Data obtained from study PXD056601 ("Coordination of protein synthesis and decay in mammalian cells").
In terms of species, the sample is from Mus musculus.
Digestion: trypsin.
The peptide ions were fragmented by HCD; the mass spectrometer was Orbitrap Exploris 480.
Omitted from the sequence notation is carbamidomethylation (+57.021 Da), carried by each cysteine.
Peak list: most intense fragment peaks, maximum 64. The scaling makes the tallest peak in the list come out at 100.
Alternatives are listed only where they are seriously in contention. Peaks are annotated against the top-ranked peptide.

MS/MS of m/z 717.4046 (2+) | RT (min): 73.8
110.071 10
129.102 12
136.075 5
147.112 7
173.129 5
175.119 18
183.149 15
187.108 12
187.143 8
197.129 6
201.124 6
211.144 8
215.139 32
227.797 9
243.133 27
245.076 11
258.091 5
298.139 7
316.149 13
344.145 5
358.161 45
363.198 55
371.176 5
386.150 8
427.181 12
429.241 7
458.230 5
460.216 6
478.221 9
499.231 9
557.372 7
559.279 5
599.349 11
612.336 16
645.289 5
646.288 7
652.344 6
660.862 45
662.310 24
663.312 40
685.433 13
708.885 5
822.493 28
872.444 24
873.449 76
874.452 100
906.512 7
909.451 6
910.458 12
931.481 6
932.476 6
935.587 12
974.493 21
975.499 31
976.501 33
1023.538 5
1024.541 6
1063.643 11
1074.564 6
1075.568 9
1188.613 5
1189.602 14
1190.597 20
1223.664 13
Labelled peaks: {"175.119": "y1 +R", "557.372": "y5", "685.433": "y6 +Q", "822.493": "y7 +H", "935.587": "y8 +L", "1063.643": "y9 +Q", "1223.664": "y10 +C", "612.336": "y10^2", "660.862": "y11^2 +P", "211.144": "b2 +LP", "371.176": "b3 +C", "499.231": "b4 +Q", "976.501": "b8", "652.344": "y11-NH3^2", "183.149": "a2", "708.885": "prec-NH3^2", "386.150": "PCQ internal", "110.071": "immonium H"}
Matches:
1. LPCQLHQVIVAR - very strong
Mods: only the fixed ones
Molecular formula: C63H108N20O16S
Calculated monoisotopic mass: 1432.7973 Da
Matched intensity: 26%
Bond coverage: 9 of 11
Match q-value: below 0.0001
From protein: Calpain-2 catalytic subunit (Capn2, O08529)
Protein positions: 638-649
Precursor neutral mass: 1432.795 Da
Stretches of unproven order: I9-A11